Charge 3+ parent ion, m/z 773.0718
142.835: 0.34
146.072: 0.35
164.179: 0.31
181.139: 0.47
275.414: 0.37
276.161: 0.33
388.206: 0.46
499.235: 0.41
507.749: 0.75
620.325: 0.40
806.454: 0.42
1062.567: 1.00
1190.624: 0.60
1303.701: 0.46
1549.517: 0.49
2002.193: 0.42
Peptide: LHHQNQQQIQQQQQQLQR(+6.02) (0.90)
Modifications: a heavy SILAC label on R18
Formula: C89[13C]6H155N37O31
Mass error: +1.9 ppm
Share of listed intensity explained: 60%
Measured neutral mass: 2316.194 Da
Order not fixed by the main ion series: L1-H3, Q4-Q8, Q13-Q17
What each peak is: {"1062.567": "y8", "507.749": "b8(2+)", "1190.624": "y9", "181.139": "y1", "1303.701": "y10", "388.206": "b3", "806.454": "y6", "499.235": "b4-NH3"}

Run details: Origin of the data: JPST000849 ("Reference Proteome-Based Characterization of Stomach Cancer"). The sample was taken from Homo sapiens. Sample details: strain: SNU-16; material: cells; health: stomach cancer; fraction: fraction 6. Enzyme used for proteolysis: trypsin. Which instrument and fragmentation? Q Exactive and HCD.